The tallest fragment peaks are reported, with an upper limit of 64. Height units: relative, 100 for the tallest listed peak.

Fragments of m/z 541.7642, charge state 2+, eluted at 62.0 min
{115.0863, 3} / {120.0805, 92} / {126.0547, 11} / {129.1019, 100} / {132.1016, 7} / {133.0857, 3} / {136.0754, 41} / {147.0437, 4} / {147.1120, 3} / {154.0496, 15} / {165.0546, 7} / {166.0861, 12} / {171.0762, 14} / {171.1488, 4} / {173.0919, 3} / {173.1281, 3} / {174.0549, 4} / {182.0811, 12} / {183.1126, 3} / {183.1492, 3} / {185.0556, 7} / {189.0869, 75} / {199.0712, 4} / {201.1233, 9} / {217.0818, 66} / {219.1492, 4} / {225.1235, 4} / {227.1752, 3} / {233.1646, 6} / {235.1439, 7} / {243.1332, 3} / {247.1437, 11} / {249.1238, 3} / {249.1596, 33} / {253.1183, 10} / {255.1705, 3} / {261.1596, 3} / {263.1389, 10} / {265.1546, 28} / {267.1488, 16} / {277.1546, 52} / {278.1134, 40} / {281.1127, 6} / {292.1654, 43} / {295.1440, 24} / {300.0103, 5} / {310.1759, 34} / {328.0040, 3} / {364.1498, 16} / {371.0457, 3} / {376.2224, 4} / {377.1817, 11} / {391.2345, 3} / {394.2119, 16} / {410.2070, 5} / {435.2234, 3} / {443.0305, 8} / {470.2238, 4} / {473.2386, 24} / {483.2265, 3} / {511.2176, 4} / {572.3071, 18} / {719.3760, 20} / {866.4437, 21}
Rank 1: SEFFVYKY (secure, 99%)
Modifications: none | Elemental formula: C55H71N9O14 | Calculated monoisotopic mass: 1081.5120 Da | Backbone bonds with an ion: 6 of 7 | Source protein: Zinc finger and BTB domain-containing protein 41 (ZBTB41, Q5SVQ8) | Position in protein: 146-153 | Taxon: Homo sapiens
Annotation:
| m/z | ion |
|---|---|
| 120.0805 | immonium F |
| 136.0754 | immonium Y |
| 182.0811 | y1+ |
| 189.0869 | a2+ |
| 199.0712 | b2-H2O+ |
| 217.0818 | b2+ |
| 219.1492 | internal FV-CO |
| 235.1439 | internal VY-CO |
| 247.1437 | internal FV |
| 263.1389 | internal VY |
| 267.1488 | internal FF-CO |
| 292.1654 | y2-H2O+ |
| 295.1440 | internal FF |
| 310.1759 | y2+ |
| 364.1498 | b3+ |
| 391.2345 | internal VYK |
| 394.2119 | internal FFV |
| 410.2070 | internal FVY |
| 473.2386 | y3+ |
| 483.2265 | a4+ |
| 511.2176 | b4+ |
| 572.3071 | y4+ |
| 719.3760 | y5+ |
| 866.4437 | y6+ |

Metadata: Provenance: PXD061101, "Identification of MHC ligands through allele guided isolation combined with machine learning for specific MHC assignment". The specimen is from Homo sapiens. Sample conditions: strain: LP-1; material: cell line MHC class I immunopeptides; extract: 50% acetonitrile C18 elution. The peptides under study were measured in the absence of a protease digestion step. Mass spectrometer Q Exactive, fragmentation HCD.